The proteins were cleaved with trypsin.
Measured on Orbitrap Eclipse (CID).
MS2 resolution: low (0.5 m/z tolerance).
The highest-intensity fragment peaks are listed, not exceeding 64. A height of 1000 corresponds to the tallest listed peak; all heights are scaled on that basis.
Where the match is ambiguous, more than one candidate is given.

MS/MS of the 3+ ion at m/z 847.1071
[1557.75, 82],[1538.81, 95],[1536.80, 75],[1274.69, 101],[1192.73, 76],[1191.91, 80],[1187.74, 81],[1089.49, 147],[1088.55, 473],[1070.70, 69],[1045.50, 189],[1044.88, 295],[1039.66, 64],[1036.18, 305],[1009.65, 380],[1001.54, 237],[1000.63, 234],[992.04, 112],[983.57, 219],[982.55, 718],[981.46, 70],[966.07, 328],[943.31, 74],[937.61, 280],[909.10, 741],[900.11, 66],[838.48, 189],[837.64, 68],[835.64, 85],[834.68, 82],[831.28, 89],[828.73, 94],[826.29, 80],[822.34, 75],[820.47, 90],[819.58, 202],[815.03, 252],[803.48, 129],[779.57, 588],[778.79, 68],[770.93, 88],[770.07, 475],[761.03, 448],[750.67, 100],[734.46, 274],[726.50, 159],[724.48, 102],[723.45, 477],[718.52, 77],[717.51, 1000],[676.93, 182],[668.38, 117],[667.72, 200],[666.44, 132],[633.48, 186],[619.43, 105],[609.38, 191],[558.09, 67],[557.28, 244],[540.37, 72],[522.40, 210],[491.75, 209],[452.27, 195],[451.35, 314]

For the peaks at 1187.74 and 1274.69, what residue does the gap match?
Peak-to-peak difference 86.95; matches serine (S), residue mass 87.03.

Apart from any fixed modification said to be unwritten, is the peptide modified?
Yes, it carries a TMTpro tag on the N-terminus and a TMTpro tag on K18.

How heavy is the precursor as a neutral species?
Neutral mass: 2538.299 Da; formula: (m/z − 1.00728) × 3.

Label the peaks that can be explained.
ion	m/z
y1	451.35
b6++	491.75
y2	522.40
b2	557.28
b2 iso1	558.09
y3	609.38
b8++	633.48
y4	666.44
b9++	676.93
b10-H2O++	717.51
y5	723.45
y5 iso1	724.48
b10++	726.50
b11-H2O++	761.03
b11++	770.07
y12++	779.57
y6	838.48
b13++	909.10
b14++	937.61
y15++	943.31
b15++	966.07
b6	982.55
y16++	992.04
b16-H2O++	1000.63
y7	1001.54
b16++	1009.65
b17-H2O++	1036.18
b17++	1044.88
y8-H2O	1070.70
y8	1088.55
y8 iso1	1089.49
y9	1187.74
y10	1274.69
b11	1538.81
y12	1557.75

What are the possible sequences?
1) [+304.2071]-HDPSLQPWSVSYDGGSAK[+304.2071] (confident, 99%)

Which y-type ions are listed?
y1, y2, y3, y4, y5, y6, y7, y8, y9, y10, y12, y15 and y16.